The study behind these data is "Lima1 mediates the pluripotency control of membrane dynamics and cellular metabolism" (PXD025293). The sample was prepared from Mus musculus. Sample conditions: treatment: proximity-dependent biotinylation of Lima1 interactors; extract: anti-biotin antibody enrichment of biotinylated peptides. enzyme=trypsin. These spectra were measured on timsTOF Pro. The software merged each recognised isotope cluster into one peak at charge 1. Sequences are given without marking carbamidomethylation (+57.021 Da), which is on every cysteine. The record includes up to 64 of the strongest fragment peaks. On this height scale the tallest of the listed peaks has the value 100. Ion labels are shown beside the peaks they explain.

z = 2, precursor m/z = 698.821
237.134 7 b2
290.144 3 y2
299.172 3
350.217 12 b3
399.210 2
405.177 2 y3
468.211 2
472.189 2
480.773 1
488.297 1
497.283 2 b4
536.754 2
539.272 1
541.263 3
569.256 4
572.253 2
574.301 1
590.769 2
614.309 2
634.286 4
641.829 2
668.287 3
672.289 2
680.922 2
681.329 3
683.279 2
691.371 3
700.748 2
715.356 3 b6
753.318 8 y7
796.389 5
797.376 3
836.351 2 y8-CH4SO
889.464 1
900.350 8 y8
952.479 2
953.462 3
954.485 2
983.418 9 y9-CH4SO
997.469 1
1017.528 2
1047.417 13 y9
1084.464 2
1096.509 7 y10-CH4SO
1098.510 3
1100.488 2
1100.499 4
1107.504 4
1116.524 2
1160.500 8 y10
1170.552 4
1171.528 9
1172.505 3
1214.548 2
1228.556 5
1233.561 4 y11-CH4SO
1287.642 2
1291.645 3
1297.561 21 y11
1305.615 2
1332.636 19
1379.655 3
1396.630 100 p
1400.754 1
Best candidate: VHLFM(ox)AGGYDDR
Estimated probability: 99%
Mods: oxidation on M5
Theoretical neutral mass: 1395.6241 Da
Matched intensity: 60%
Protein match: Alpha-1,3/1,6-mannosyltransferase ALG2 (Alg2, Q9DBE8)
Location: 262-273
Protein's organism: Mus musculus
Observed mass: 1395.627 Da
Order taken from the database: G7-Y9, D11-R12